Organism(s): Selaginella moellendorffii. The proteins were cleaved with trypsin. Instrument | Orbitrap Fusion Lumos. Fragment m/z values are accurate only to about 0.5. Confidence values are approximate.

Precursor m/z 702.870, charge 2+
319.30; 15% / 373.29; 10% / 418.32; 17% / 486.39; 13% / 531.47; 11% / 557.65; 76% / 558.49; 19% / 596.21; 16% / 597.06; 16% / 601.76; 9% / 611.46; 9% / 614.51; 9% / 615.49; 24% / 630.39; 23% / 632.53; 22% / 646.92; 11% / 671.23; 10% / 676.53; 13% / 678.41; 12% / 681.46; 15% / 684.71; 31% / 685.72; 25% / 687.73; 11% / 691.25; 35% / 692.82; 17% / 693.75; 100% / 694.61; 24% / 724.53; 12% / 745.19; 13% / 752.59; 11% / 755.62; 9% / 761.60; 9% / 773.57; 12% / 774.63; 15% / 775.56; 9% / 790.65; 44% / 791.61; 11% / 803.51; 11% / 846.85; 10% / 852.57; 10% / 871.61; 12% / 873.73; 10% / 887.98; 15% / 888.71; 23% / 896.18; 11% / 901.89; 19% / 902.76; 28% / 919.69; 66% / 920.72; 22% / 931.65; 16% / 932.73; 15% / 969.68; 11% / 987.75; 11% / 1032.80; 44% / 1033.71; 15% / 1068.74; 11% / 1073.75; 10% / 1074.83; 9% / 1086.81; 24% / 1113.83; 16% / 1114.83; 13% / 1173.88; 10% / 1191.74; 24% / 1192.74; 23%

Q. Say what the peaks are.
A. 319.30 (y3 +SGR) | 418.32 (y4 +V) | 531.47 (y5 +L) | 632.53 (y6 +T) | 790.65 (y8 +SA) | 919.69 (y9 +E) | 1032.80 (y10 +I) | 373.29 (b4) | 486.39 (b5 +I) | 615.49 (b6 +E) | 773.57 (b8 +SA) | 987.75 (b10 +TL) | 1086.81 (b11 +V) | 1173.88 (b12 +S) | 614.51 (y6-H2O) | 1113.83 (y11-H2O) | 557.65 (y11-H2O++) | 755.62 (b8-H2O) | 969.68 (b10-H2O) | 1068.74 (b11-H2O) | 693.75 (p-H2O++) | 791.61 (y8 13C) | 920.72 (y9 13C) | 1033.71 (y10 13C)

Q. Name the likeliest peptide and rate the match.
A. TGDVIESATLVSGR - near certain